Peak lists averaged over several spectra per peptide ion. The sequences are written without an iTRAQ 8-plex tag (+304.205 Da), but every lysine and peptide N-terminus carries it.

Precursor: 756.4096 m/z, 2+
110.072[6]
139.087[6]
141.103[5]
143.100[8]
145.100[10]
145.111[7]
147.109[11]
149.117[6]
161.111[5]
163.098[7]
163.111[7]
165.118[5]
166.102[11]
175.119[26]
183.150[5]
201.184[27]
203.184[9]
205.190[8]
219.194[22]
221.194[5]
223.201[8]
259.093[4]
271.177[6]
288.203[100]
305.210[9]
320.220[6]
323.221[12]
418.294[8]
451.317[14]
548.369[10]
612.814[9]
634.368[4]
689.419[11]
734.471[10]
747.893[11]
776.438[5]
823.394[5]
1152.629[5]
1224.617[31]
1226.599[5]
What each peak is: 175.12 (y1+) | 288.20 (y2+) | 823.39 (y7+) | 689.42 (b3+) | 1224.62 (b8+) | 612.81 (b8++) | 271.18 (y2-NH3+) | 747.89 (precursor-NH3++) | 305.21 (tag ion)
Best candidate: RIDESGFDIR
Confidence: strong
Mods: only the fixed ones
Formula: C58[13C]7H106N19[15N]O21
Calculated monoisotopic mass: 1510.8047 Da
Cleavages seen: 3 of 9
Protein: Ribulose-phosphate 3-epimerase (rpe, P0AG07)
Location: 164-173

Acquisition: Sample source (organism): Escherichia coli. Fragmentation | HCD.